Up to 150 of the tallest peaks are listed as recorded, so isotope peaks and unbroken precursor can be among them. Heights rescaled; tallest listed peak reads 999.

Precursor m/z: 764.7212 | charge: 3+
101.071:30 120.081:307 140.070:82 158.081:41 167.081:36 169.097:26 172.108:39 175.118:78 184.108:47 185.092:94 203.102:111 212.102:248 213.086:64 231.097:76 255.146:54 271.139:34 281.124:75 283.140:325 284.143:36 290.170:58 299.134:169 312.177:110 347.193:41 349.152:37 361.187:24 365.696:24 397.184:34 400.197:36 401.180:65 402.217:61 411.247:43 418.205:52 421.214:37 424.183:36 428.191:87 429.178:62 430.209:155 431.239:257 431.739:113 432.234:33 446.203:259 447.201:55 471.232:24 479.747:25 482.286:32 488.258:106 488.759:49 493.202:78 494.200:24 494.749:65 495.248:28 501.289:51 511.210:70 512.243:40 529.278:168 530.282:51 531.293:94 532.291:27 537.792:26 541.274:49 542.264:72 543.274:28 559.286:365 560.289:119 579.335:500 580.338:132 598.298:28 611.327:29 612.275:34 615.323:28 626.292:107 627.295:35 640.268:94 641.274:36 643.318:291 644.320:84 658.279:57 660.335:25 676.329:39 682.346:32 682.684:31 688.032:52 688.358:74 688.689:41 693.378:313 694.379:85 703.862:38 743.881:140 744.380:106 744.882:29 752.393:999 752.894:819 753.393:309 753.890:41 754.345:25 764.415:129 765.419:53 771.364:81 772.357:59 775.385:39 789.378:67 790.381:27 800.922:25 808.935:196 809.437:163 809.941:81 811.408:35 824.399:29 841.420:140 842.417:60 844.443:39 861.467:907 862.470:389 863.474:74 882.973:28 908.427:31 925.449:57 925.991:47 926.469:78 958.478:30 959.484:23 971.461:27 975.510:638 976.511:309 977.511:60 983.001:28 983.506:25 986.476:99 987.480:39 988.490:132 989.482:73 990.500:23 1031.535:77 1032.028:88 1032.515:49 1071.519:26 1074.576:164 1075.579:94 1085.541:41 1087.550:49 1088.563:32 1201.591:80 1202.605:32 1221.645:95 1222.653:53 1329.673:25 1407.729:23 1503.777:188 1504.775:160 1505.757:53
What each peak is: 175.118 -> y1, 312.177 -> y2, 411.247 -> y3, 482.286 -> y4, 579.335 -> y5, 290.170 -> y5 2+, 693.378 -> y6, 347.193 -> y6 2+, 861.467 -> y8, 431.239 -> y8 2+, 975.510 -> y9, 488.258 -> y9 2+, 1074.576 -> y10, 537.792 -> y10 2+, 1221.645 -> y11, 611.327 -> y11 2+, 703.862 -> y13 2+, 1503.777 -> y14, 752.393 -> y14 2+, 808.935 -> y15 2+, 925.991 -> y17 2+, 983.001 -> y18 2+, 1031.535 -> y19 2+, 231.097 -> b2, 789.378 -> b7, 1071.519 -> b10, 844.443 -> y8-NH3, 958.478 -> y9-NH3, 479.747 -> y9-NH3 2+, 529.278 -> y10-NH3 2+, 743.881 -> y14-NH3 2+, 213.086 -> b2-H2O, 424.183 -> b4-H2O, 511.210 -> b5-H2O, 658.279 -> b6-H2O, 771.364 -> b7-H2O, 772.357 -> b7-NH3, 925.449 -> b9-H2O, 203.102 -> a2, 169.097 -> int. PA, 184.108 -> int. PN-CO, 212.102 -> int. PN, 281.124 -> int. PNS-H2O, 283.140 -> int. PGQ, 299.134 -> int. PNS, 349.152 -> int. NSF, 361.187 -> int. FVN, 397.184 -> int. NPAN, 430.209 -> int. PGQF, 446.203 -> int. PNSF, 559.286 -> int. PNSFI, 643.318 -> int. PGQFVN, 101.071 -> Imm-Q, 120.081 -> Imm-F, 284.143 -> int. PGQ isotope, 431.739 -> y8 2+ isotope, 447.201 -> int. PNSF isotope, 488.759 -> y9 2+ isotope, 560.289 -> int. PNSFI isotope, 580.338 -> y5 isotope, 644.320 -> int. PGQFVN isotope, 694.379 -> y6 isotope, 744.380 -> y14-NH3 2+ isotope, 744.882 -> y14-NH3 2+ 2nd isotope, 752.894 -> y14 2+ isotope, 753.393 -> y14 2+ 2nd isotope, 753.890 -> y14 2+ 3rd isotope, 790.381 -> b7 isotope, 809.437 -> y15 2+ isotope, 809.941 -> y15 2+ 2nd isotope, 862.470 -> y8 isotope, 863.474 -> y8 2nd isotope, 959.484 -> y9-NH3 isotope, 976.511 -> y9 isotope, 977.511 -> y9 2nd isotope, 983.506 -> y18 2+ isotope, 1075.579 -> y10 isotope, 1222.653 -> y11 isotope, 1504.775 -> y14 isotope
Candidates, best first: {"ETPNSFIPGQFVNPANPAVHR": "99%"}
Formula: C103H154N30O30
Error: -1.3 ppm
Share of listed intensity explained: 76%
Backbone bonds with an ion: 16 of 20
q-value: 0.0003
Source protein: Cysteine synthase (cysK, A0A4P9CC48)
Protein positions: 138-158
Protein's organism: Eubacterium maltosivorans
Observed mass: 2291.142 Da

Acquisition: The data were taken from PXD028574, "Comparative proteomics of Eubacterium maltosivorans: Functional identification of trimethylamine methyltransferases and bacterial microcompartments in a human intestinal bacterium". Source species: Eubacterium maltosivorans. The protease used was trypsin. Acquired on Orbitrap Exploris 480 with HCD.